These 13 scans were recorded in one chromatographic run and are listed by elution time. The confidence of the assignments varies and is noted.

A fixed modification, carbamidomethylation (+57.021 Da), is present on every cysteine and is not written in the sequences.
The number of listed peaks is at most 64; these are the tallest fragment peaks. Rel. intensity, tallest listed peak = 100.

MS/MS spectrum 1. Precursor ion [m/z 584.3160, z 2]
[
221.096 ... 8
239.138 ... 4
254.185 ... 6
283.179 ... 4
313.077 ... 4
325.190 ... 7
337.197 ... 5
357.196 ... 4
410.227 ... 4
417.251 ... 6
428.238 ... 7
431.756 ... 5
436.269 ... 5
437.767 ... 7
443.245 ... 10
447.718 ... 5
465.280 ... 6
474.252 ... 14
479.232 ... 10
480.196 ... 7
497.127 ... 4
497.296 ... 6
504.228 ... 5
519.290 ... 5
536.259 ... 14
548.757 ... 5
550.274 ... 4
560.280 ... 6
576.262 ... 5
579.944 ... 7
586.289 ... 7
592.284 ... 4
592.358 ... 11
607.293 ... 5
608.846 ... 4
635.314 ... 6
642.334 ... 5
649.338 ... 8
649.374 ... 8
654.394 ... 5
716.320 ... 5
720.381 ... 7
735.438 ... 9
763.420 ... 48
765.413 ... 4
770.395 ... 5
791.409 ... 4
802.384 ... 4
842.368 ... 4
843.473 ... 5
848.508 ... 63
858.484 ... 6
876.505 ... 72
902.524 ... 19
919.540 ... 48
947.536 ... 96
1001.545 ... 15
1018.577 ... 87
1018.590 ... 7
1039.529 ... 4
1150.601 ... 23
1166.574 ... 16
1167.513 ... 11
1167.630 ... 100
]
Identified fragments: 221.096 [y2+], 325.190 [b7++], 592.358 [b6+], 649.374 [b7+], 763.420 [b8+], 848.508 [a9+], 858.484 [b9-H2O+], 876.505 [b9+], 919.540 [a10+], 947.536 [b10+], 1001.545 [b11-NH3+], 1018.577 [b11+], 1039.529 [y11+], 1167.630 [p+]
Top candidate: KVGLGHGNLAAM, 0.99
Cleavage: one end was not made by the enzyme; Order taken from the database: V2-H6

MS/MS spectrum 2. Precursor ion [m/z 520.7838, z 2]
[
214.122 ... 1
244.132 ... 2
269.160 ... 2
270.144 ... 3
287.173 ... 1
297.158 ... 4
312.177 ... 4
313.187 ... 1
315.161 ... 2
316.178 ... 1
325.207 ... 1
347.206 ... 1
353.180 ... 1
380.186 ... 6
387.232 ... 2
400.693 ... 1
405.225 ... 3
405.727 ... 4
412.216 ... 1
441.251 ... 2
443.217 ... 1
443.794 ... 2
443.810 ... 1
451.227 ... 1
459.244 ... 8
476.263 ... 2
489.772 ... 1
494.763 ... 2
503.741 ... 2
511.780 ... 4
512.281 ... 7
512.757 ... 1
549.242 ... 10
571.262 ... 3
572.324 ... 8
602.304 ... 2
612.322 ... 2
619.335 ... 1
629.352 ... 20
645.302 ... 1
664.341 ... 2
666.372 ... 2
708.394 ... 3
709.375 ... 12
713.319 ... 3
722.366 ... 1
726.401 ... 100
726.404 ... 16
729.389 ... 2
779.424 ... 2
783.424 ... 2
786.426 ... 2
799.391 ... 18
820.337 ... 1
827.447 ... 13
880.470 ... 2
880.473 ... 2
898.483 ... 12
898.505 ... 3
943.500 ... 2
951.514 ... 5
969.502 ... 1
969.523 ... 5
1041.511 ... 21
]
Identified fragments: 214.122 [b3+], 270.144 [internal-ATP], 297.158 [b4-H2O+], 312.177 [y2+], 315.161 [b4+], 405.225 [y7-H2O++], 412.216 [b5+], 451.227 [b6-H2O+], 459.244 [y3+], 476.263 [y9-H2O++], 511.780 [p-H2O++], 572.324 [y4+], 612.322 [y5-NH3+], 629.352 [y5+], 709.375 [y6-NH3+], 726.404 [y6+], 729.389 [b8+], 827.447 [y7+], 880.473 [y8-H2O+], 898.483 [y8+], 951.514 [y9-H2O+], 969.523 [y9+]
Top candidate: AAATPGIFHR, 0.99
Cleavage: one end was not made by the enzyme; Order taken from the database: H9-R10

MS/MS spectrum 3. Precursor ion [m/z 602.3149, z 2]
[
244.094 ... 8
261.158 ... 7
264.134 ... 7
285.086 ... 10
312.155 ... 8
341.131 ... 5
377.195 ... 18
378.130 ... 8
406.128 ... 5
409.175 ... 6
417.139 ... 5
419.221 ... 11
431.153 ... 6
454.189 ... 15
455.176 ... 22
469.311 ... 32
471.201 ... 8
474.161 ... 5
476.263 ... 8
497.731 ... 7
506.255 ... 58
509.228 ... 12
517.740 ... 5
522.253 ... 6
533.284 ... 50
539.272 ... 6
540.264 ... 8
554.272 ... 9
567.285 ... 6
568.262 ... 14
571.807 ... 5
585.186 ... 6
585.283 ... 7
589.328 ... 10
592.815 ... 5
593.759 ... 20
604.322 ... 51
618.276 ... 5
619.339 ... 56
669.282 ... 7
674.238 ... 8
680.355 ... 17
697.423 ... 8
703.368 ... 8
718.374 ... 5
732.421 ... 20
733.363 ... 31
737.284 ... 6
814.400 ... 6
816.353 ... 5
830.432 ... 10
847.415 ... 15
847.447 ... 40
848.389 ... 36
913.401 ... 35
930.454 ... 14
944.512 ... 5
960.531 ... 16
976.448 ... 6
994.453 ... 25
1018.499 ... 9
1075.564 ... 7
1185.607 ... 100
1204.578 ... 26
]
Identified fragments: 244.094 [b2+], 261.158 [y2+], 419.221 [y4+], 454.189 [b4-H2O+], 455.176 [b4-NH3+], 506.255 [y5+], 567.285 [b5-H2O+], 568.262 [b5-NH3+], 585.283 [b5+], 619.339 [y6+], 680.355 [b6-H2O+], 732.421 [y7+], 830.432 [y8-NH3+], 847.447 [y8+], 960.531 [y9+], 1075.564 [y10+]
Top candidate: QN(deam)IDLISSANK, 0.99
Order taken from the database: S8-A9, N10-K11

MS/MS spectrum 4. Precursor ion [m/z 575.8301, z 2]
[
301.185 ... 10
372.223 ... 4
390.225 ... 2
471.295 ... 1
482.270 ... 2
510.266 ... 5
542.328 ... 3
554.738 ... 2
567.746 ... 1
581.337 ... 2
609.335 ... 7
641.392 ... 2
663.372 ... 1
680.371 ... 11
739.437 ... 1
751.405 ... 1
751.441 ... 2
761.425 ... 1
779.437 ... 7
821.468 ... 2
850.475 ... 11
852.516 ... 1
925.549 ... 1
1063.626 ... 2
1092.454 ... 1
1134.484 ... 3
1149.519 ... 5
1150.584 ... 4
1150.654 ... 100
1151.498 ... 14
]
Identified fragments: 301.185 [y3+], 372.223 [y4+], 471.295 [y5+], 482.270 [a7+], 510.266 [b7+], 542.328 [y6+], 581.337 [a8+], 609.335 [b8+], 641.392 [y7+], 680.371 [b9+], 751.441 [a10+], 761.425 [b10-H2O+], 779.437 [b10+], 850.475 [b11+], 925.549 [y11+], 1150.654 [p+]
Top candidate: S(-h2o)GVGGGLVAVAPGK, 0.35; else none of these, 0.65

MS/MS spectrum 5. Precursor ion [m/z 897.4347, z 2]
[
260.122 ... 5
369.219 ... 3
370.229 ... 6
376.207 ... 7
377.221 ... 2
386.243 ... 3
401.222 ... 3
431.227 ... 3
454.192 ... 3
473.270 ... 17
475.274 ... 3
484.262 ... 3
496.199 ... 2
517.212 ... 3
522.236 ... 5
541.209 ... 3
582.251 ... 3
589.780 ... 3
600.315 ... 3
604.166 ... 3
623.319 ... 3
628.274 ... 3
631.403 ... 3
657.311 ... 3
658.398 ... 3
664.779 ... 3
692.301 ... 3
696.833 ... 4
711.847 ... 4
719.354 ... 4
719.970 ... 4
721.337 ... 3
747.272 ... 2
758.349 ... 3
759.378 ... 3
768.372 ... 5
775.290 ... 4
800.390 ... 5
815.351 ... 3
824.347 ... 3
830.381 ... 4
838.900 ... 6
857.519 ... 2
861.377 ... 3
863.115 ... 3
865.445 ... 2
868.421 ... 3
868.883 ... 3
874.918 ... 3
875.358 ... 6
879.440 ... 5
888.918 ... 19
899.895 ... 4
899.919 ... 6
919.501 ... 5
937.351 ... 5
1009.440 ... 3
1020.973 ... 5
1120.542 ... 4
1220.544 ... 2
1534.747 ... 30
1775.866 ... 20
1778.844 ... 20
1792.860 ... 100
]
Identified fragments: -
Top candidate: unknown

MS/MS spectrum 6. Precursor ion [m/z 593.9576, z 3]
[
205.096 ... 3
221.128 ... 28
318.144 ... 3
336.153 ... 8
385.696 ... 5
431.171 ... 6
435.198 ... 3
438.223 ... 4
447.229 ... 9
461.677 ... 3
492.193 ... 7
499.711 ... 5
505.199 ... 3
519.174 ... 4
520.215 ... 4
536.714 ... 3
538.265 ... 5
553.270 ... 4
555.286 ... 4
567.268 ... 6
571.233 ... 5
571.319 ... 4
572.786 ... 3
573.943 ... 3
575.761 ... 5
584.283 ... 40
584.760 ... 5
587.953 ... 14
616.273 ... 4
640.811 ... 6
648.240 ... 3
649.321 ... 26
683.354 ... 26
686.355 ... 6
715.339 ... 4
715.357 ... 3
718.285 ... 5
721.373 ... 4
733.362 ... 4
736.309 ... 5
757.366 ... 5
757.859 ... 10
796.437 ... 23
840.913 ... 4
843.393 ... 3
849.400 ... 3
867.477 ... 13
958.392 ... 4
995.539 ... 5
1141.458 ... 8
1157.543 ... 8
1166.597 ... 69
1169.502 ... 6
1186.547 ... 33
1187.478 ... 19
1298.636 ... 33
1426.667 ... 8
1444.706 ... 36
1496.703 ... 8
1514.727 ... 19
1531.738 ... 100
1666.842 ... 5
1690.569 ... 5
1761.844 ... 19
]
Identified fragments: 221.128 [a2+], 318.144 [b3-H2O+], 336.153 [b3+], 431.171 [internal-MGNQ], 447.229 [y4+], 555.286 [y10++], 567.268 [y5-NH3+], 584.283 [y5+], 587.953 [p-H2O+++], 640.811 [y12-NH3++], 649.321 [y12++], 683.354 [y6+], 757.366 [y14-H2O++], 757.859 [y14-NH3++], 796.437 [y7+], 867.477 [y8+], 995.539 [y9+], 1166.597 [y11+], 1444.706 [y13+], 1531.738 [y14+]
Top candidate: TFSFMGNQALVHGSQR, 0.99
Cleavage: one end was not made by the enzyme; Order taken from the database: T1-F2, G13-R16

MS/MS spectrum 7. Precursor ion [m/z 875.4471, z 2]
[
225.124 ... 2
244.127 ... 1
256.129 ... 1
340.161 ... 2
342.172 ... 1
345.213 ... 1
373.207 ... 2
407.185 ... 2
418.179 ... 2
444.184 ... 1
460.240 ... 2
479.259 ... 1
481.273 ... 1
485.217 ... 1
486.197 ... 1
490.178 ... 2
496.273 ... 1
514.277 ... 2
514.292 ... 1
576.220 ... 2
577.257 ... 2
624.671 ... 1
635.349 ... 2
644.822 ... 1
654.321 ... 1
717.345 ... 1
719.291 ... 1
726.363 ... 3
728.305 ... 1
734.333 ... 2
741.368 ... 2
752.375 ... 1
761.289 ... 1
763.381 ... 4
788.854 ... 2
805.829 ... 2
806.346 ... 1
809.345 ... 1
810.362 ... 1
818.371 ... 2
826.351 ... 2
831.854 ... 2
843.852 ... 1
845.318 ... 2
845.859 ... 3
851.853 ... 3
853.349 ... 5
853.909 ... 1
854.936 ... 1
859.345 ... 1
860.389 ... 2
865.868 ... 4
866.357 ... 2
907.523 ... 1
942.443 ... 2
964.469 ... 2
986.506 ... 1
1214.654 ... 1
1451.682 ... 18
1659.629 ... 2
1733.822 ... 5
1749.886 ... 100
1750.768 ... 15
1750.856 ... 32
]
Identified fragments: 244.127 [b2+], 345.213 [y3+], 407.185 [b3+], 460.240 [y4+], 860.389 [b7-NH3+], 964.469 [b8+], 1214.654 [y12+], 1749.886 [p+]
Top candidate: DKYEDLLSAGVVDPTK, 0.50; else none of these, 0.50

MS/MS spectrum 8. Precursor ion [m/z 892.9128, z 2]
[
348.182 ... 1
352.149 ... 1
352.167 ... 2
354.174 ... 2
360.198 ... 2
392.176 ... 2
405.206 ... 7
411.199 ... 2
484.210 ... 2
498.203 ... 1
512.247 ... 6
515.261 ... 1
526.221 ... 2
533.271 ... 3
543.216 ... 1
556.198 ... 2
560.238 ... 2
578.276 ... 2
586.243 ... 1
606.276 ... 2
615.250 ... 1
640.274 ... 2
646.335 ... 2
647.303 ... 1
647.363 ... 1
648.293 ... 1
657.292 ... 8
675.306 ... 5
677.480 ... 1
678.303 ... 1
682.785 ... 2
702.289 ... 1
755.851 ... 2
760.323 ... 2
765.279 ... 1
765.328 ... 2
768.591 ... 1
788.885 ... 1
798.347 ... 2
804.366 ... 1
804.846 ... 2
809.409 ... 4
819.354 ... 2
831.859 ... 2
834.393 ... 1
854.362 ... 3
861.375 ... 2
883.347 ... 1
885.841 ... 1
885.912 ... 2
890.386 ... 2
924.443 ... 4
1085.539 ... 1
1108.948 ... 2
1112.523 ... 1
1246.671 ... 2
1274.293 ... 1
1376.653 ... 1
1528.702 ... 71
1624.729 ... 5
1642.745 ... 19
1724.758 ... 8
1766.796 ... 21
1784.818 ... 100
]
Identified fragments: 348.182 [y4+], 354.174 [b4+], 405.206 [y5+], 411.199 [b5+], 512.247 [b6+], 515.261 [y6-H2O+], 533.271 [y6+], 657.292 [b7-H2O+], 675.306 [b7+], 755.851 [y14-H2O++], 809.409 [y8+], 861.375 [b8+], 924.443 [y9+], 1528.702 [y14+], 1624.729 [y15-H2O+], 1642.745 [y15+], 1784.818 [p+]
Top candidate: AANPGTYWDYIQGGSGK, 0.99
Cleavage: one end was not made by the enzyme; Order taken from the database: Y10-I11, G14-K17

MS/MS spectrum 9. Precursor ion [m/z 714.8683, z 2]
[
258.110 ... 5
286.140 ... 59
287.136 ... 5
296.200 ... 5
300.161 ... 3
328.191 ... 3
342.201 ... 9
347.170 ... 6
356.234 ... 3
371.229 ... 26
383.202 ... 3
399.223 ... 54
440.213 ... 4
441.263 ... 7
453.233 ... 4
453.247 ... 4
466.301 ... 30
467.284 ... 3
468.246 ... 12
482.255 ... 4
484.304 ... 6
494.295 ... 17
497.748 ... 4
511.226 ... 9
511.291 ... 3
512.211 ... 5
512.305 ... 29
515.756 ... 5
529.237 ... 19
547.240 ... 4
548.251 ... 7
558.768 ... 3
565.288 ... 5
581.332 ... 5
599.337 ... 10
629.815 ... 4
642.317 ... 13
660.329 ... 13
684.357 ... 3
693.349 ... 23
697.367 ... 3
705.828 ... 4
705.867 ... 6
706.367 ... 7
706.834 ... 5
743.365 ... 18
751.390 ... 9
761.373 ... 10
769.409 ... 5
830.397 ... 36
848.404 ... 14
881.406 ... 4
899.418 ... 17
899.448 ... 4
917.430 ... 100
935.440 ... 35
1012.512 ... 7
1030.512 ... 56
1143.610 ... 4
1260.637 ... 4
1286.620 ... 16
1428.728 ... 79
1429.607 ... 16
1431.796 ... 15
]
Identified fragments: 286.140 [b3+], 342.201 [internal-DII], 347.170 [y3+], 371.229 [a4+], 399.223 [b4+], 494.295 [b5-H2O+], 511.226 [y5-H2O+], 512.211 [y5-NH3+], 512.305 [b5+], 515.756 [y10++], 529.237 [y5+], 581.332 [b6-H2O+], 599.337 [b6+], 629.815 [y12++], 642.317 [y6+], 705.867 [p-H2O++], 706.367 [p-H2O++ isotope], 743.365 [y7+], 769.409 [b8-H2O+], 830.397 [y8+], 899.418 [y9-H2O+], 917.430 [y9+], 1012.512 [y10-H2O+], 1030.512 [y10+], 1143.610 [y11+], 1428.728 [p+]
Top candidate: AVDIISSTLAE(-h2o)GDR, 0.55; else AVDIISST(-h2o)LAEGDR, 0.20; else AVDIISSTLAEGD(-h2o)R, 0.05; else AVDIISS(-h2o)TLAEGDR, 0.05; else none of these, 0.15
The peaks do not settle the modification site.

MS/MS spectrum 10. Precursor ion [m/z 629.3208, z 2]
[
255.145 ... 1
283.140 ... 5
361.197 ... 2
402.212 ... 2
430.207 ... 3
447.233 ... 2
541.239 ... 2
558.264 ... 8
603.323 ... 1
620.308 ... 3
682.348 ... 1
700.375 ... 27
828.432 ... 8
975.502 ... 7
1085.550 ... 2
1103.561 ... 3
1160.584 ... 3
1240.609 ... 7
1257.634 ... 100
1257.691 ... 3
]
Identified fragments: 255.145 [a3+], 283.140 [b3+], 361.197 [y2+], 402.212 [a4+], 430.207 [b4+], 541.239 [b5-NH3+], 558.264 [b5+], 603.323 [y4+], 700.375 [y5+], 828.432 [y6+], 975.502 [y7+], 1085.550 [y8-H2O+], 1103.561 [y8+], 1160.584 [y9+], 1257.634 [p+]
Top candidate: PGQFQPELWR, 0.99
Order taken from the database: E7-L8, W9-R10

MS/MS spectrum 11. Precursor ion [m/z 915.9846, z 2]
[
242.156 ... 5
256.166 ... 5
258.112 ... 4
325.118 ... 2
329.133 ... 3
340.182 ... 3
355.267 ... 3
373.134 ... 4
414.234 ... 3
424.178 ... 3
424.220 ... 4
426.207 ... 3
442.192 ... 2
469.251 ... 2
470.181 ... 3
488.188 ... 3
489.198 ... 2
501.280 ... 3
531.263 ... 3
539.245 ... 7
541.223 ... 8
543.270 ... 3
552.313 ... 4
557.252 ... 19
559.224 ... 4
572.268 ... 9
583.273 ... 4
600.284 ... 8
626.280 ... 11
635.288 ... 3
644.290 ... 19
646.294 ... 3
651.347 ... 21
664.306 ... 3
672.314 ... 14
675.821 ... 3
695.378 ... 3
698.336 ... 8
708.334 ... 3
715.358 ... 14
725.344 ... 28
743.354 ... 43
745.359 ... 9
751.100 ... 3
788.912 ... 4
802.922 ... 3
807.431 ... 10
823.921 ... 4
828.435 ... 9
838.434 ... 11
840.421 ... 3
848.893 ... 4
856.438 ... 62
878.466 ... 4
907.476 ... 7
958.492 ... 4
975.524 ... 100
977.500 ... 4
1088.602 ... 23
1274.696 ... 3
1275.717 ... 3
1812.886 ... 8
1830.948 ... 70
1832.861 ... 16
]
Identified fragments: 256.166 [b3+], 373.134 [internal-AEGD], 424.220 [y3+], 539.245 [b6-H2O+], 552.313 [internal-PAGVNL], 557.252 [b6+], 626.280 [b7-H2O+], 644.290 [b7+], 651.347 [y5+], 695.378 [y13++], 715.358 [y14-NH3++], 725.344 [b8-H2O+], 743.354 [b8+], 807.431 [y7+], 823.921 [y16++], 838.434 [b9-H2O+], 856.438 [b9+], 878.466 [y8+], 907.476 [p-NH3++], 958.492 [y9-NH3+], 975.524 [y9+], 1088.602 [y10+], 1274.696 [y12+], 1830.948 [p+]
Top candidate: ALAEGDSVIPAGVNLNYK, 0.99
Cleavage: one end was not made by the enzyme; Order taken from the database: A1-L2, E4-G5, G12-V13, N14-L15, N16-K18

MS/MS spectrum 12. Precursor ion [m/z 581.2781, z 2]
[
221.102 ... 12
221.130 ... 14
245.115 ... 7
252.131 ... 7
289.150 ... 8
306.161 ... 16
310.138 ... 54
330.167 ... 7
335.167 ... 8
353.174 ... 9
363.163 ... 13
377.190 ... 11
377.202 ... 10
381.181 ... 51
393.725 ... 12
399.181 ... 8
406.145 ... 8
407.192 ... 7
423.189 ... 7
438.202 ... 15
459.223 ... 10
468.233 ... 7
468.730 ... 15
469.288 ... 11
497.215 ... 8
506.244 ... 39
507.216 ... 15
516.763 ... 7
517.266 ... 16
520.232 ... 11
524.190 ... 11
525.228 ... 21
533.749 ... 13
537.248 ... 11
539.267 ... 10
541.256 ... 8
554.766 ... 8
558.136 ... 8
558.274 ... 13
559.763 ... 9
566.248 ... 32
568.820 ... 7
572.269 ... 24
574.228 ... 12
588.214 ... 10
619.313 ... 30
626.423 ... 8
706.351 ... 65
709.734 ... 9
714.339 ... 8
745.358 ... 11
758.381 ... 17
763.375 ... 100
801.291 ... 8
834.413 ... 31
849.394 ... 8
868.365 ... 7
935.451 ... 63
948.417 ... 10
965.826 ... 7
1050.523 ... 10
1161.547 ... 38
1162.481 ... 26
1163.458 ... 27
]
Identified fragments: 306.161 [y2+], 310.138 [b3-H2O+], 330.167 [internal-SLE], 377.202 [y3+], 381.181 [b4-H2O+], 399.181 [b4+], 438.202 [b5-H2O+], 459.223 [y9-H2O++], 468.233 [y9++], 506.244 [y4+], 516.763 [y10++], 525.228 [b6-H2O+], 572.269 [p-H2O++], 619.313 [y5+], 706.351 [y6+], 745.358 [y7-H2O+], 763.375 [y7+], 834.413 [y8+], 935.451 [y9+], 1161.547 [p+]
Top candidate: EPTAGSLEAMR, 0.99
Cleavage: one end was not made by the enzyme; Order taken from the database: M10-R11

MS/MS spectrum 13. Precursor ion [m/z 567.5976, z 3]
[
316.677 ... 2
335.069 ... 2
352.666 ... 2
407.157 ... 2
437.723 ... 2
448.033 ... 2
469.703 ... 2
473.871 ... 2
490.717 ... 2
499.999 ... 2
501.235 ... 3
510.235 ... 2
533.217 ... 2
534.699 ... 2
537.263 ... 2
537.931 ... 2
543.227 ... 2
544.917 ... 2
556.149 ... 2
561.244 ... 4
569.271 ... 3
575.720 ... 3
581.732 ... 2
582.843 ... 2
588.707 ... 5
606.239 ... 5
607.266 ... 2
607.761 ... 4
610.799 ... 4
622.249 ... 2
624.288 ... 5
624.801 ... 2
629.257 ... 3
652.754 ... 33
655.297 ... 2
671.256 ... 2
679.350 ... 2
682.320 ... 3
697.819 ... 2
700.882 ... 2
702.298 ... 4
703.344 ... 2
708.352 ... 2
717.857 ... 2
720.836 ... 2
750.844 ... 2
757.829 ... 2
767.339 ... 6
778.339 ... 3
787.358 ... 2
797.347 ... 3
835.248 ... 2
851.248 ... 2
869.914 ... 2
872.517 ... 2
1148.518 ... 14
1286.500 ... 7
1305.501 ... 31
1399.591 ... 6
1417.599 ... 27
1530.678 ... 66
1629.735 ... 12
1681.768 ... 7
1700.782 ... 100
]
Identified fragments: 490.717 [y8-NH3++], 575.720 [y9++], 652.754 [y11++], 682.320 [y5+], 797.347 [y6+], 1148.518 [b11+], 1286.500 [y11-H2O+], 1399.591 [y12-H2O+], 1417.599 [y12+], 1530.678 [y13+], 1629.735 [y14+], 1700.782 [p+]
Top candidate: AVLLPGDLSDEVFCK + a calcium ion in place of two protons (+37.947 Da) (site open), 0.90

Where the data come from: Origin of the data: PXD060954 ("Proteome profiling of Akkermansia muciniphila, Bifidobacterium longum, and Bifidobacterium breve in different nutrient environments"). Sample species: Akkermansia muciniphila ATCC BAA-835. Sample conditions: strain: ATCC BAA-835; treatment: monoculture; medium: BHI base medium; material: cell pellet; time: 24 h. Cleavage enzyme: trypsin. Acquired on timsTOF Pro.